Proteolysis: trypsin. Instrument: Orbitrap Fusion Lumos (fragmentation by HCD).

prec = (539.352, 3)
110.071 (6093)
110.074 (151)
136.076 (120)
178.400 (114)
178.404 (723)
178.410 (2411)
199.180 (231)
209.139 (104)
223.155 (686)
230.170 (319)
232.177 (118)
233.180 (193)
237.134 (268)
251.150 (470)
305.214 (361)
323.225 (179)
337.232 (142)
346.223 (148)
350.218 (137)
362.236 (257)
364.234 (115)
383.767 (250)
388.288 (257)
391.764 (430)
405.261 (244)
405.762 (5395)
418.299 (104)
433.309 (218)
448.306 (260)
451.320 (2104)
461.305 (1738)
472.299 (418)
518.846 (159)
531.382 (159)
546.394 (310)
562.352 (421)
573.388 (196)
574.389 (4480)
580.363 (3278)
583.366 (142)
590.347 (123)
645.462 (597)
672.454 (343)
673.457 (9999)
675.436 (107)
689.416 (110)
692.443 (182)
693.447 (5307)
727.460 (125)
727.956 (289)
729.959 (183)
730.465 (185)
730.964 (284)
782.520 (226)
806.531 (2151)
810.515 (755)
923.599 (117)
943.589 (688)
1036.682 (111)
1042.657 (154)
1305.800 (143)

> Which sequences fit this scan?
(tmtpro)-GVIVHIIEK(tmtpro) 0.99

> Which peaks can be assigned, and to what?
imm(H): 110.07
internal VH-CO: 209.14
internal HI-CO: 223.16
internal VH: 237.13
internal HI: 251.15
cleaved tag: 305.21
internal IVH: 350.22
b1: 362.24
internal HII: 364.23
b5²⁺: 405.76
a2: 433.31
y1: 451.32
b2: 461.31
y5²⁺: 472.30
b7²⁺: 518.85
a3: 546.39
y2-H2O: 562.35
b3: 574.39
y2: 580.36
b8²⁺: 583.37
a4: 645.46
b4: 673.46
y3-H2O: 675.44
y3: 693.45
a5: 782.52
y4: 806.53
b5: 810.52
b6: 923.60
y5: 943.59
b7: 1036.68
y6: 1042.66

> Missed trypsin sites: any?
Missed sites: 0.

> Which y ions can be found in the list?
y1, y2, y3, y4, y5 and y6.

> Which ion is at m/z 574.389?
m/z 574.389 is identified as b3, representing the first 3 residues (GVI), charge 1+.

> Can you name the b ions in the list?
b1, b2, b3, b4, b5, b6, b7 and b8.